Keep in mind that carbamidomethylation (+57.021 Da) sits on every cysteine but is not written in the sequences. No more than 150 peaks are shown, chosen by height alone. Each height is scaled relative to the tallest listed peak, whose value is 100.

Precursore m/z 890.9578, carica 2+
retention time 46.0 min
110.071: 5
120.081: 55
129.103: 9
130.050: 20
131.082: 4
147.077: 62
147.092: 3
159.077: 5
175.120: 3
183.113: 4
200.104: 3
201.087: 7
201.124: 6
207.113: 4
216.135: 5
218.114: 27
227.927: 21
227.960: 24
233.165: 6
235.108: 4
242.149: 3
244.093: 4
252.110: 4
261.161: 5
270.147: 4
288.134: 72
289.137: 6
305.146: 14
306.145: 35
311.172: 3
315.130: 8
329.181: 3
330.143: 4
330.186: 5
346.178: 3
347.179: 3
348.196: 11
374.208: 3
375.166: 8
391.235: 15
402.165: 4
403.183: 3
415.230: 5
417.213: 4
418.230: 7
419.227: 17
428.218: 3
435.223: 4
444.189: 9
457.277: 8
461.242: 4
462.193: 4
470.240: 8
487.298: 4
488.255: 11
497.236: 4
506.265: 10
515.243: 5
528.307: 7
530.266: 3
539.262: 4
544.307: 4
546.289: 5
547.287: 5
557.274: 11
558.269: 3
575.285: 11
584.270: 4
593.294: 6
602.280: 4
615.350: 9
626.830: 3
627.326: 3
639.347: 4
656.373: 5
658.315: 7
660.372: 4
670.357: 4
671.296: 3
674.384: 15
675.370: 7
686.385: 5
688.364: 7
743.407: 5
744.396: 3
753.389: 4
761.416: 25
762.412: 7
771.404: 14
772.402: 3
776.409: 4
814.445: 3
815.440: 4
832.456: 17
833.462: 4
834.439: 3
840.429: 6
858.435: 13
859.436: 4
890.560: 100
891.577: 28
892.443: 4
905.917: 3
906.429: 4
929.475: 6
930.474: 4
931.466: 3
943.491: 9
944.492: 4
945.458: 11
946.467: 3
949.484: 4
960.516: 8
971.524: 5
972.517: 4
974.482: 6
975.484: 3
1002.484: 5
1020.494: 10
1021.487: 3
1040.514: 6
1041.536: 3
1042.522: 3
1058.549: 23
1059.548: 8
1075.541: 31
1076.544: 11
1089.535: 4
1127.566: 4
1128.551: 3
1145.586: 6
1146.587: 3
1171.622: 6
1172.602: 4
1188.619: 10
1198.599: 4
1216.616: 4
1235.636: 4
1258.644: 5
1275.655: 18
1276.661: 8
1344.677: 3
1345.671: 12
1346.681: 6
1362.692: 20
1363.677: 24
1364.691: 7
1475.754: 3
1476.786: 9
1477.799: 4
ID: ASFLSSIDQASKQLSAQ (confidence 0.99)
Elemental formula: C76H125N21O28
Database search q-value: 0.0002
From protein: Apolipoprotein A-I (Apoa1, G5BQH5)
Species: Heterocephalus glaber
Explained peaks: 120.081: imm. F, 130.050: y1-NH3+, 131.082: a2+, 147.077: y1+, 159.077: b2+, 183.113: int. LS-H2O, 200.104: y2-H2O+, 201.087: y2-NH3+, 201.124: int. LS, 207.113: int. SF-CO, 216.135: int. SK, 218.114: y2+, 233.165: int. FL-CO, 235.108: int. SF, 242.149: int. QL, 244.093: int. DQ, 261.161: int. FL, 288.134: b3-H2O+, 289.137: b3-H2O+ M+1, 305.146: y3+, 306.145: b3+, 311.172: int. QLS-H2O, 315.130: int. DQA, 329.181: int. QLS, 391.235: a4+, 402.165: int. DQAS, 403.183: int. SSID, 415.230: int. QASK, 418.230: y4+, 419.227: b4+, 428.218: int. IDQA, 435.223: int. SFLS, 457.277: int. SKQL, 488.255: b5-H2O+, 506.265: b5+, 546.289: y5+, 575.285: b6-H2O+, 593.294: b6+, 656.373: y6-H2O+, 674.384: y6+, 688.364: b7-H2O+, 743.407: y7-H2O+, 744.396: y7-NH3+, 761.416: y7+, 814.445: y8-H2O+, 832.456: y8+, 833.462: y8+ M+1, 943.491: y9-NH3+, 944.492: y9-NH3+ M+1, 960.516: y9+, 1002.484: b10-H2O+, 1020.494: b10+, 1075.541: y10+, 1076.544: y10+ M+1, 1188.619: y11+, 1235.636: b12+, 1275.655: y12+, 1276.661: y12+ M+1, 1344.677: y13-H2O+, 1345.671: b13-H2O+, 1346.681: b13-H2O+ M+1, 1362.692: y13+, 1363.677: b13+, 1364.691: b13+ M+1

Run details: The study's record names Mus musculus and Heterocephalus glaber. Experimental condition: extract: in-gel tryptic digest. The digest was prepared with trypsin. Run on Orbitrap Exploris 480, fragmented with HCD.